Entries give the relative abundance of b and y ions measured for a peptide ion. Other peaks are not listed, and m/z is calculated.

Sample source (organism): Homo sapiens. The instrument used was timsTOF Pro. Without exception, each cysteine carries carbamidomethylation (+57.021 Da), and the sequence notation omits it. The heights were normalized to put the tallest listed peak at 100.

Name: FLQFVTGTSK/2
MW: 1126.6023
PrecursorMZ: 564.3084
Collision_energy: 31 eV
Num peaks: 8
261.160 41 b2
389.218 60 b3
392.214 55 y4
493.262 64 y5
592.330 23 y6
739.398 100 y7
867.457 46 y8
980.541 28 y9

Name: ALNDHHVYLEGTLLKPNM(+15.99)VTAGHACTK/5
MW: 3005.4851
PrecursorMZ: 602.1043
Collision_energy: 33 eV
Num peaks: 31
308.647 72 y5++
337.158 37 y6++
372.677 57 y7++
394.196 47 b7++
408.191 32 y3
475.728 12 b8++
479.228 100 y4
532.270 43 b9++
546.252 47 y10++
551.257 44 b5
596.791 41 b10++
603.274 36 y11++
616.287 61 y5
625.302 44 b11++
651.800 37 y12++
673.309 50 y6
688.316 82 b6
715.848 65 y13++
732.367 55 b13++
744.346 64 y7
772.390 34 y14++
787.385 86 b7
845.393 59 y8
879.456 60 y16++
944.462 13 y9
950.448 31 b8
972.487 42 y18++
1063.532 40 b9
1091.497 48 y10
1302.593 12 y12
1350.644 17 b12

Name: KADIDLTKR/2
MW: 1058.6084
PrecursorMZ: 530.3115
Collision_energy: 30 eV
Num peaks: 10
315.166 85 b3
404.262 72 y3
517.346 98 y4
543.277 62 b5
632.373 100 y5
656.361 49 b6
745.457 85 y6
757.409 85 b7
860.484 71 y7
931.521 85 y8

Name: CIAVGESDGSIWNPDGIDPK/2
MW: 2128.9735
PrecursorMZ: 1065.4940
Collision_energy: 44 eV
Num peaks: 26
244.166 100 y2
274.122 40 b2
345.159 42 b3
359.193 56 y3
444.228 57 b4
501.249 51 b5
529.298 56 y5
630.292 83 b6
644.325 51 y6
717.324 70 b7
741.378 34 y7
832.351 53 b8
855.421 11 y8
889.372 49 b9
976.404 33 b10
1041.500 90 y9
1089.488 53 b11
1154.584 37 y10
1241.616 50 y11
1275.567 25 b12
1298.638 22 y12
1389.610 26 b13
1413.664 5 y13
1500.697 5 y14
1629.739 13 y15
1686.761 5 y16

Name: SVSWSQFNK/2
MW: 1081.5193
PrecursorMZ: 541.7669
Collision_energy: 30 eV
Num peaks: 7
408.224 81 y3
536.283 66 y4
547.251 88 b5
623.315 61 y5
809.394 71 y6
896.426 100 y7
936.421 54 b8

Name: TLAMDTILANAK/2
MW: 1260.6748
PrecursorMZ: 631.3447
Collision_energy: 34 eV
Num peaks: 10
215.139 79 b2
332.193 56 y3
403.230 100 y4
516.314 66 y5
532.244 53 b5
629.398 44 y6
730.446 27 y7
845.473 93 y8
976.513 79 y9
1047.550 100 y10

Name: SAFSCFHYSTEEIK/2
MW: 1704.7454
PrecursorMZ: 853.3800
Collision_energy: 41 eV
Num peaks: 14
306.145 34 b3
389.239 42 y3
393.177 34 b4
553.208 53 b5
619.330 46 y5
706.362 46 y6
837.335 6 b7
869.425 25 y7
1000.398 100 b8
1006.484 47 y8
1087.430 36 b9
1153.552 43 y9
1400.615 56 y11
1446.563 15 b12

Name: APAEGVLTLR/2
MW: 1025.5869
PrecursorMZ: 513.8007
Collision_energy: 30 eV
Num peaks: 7
502.335 88 y4
601.403 65 y5
638.351 100 b7
658.425 64 y6
787.467 83 y7
858.504 59 y8
955.557 44 y9

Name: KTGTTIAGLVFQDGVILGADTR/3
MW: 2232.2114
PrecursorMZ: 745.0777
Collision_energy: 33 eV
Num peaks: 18
276.167 45 y2
462.231 46 y4
489.267 52 b5
519.252 90 y5
602.351 10 b6
632.336 96 y6
695.372 63 b14++
695.870 100 y13++
730.409 22 b8
744.906 60 b15++
745.420 68 y7
843.493 55 b9
844.489 48 y8
901.510 54 y9
942.562 68 b10
1016.537 90 y10
1089.630 36 b11
1144.596 40 y11

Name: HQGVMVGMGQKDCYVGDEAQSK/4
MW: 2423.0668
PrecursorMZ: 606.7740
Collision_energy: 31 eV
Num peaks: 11
266.125 52 b2
362.203 50 y3
422.215 41 b4
562.283 35 y5
677.310 56 y6
714.813 43 b13++
734.332 100 y7
833.400 36 y8
897.407 24 b9
931.903 44 b17++
996.463 28 y9

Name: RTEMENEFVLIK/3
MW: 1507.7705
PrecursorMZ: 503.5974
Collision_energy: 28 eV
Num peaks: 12
373.281 59 y3
387.199 79 b3
472.349 35 y4
518.239 100 b4
519.221 38 b8++
619.418 99 y5
647.282 46 b5
748.460 35 y6
761.325 41 b6
862.503 26 y7
890.367 49 b7
1037.436 65 b8

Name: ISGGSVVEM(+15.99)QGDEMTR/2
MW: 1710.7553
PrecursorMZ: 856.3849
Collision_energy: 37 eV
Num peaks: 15
402.198 68 b5
501.267 75 b6
536.250 38 y4
600.335 44 b7
651.277 39 y5
708.298 44 y6
729.378 100 b8
836.357 33 y7
876.413 42 b9
983.392 28 y8
1004.472 47 b10
1112.435 31 y9
1211.503 26 y10
1310.572 38 y11
1397.604 16 y12

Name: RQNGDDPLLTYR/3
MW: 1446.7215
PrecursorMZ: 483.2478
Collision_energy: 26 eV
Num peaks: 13
286.133 51 b5++
338.182 44 y2
381.729 49 y6++
392.173 100 b7++
439.230 44 y3
439.243 37 y7++
552.314 56 y4
571.258 45 b5
665.398 64 y5
686.285 83 b6
762.451 38 y6
783.338 41 b7
896.422 36 b8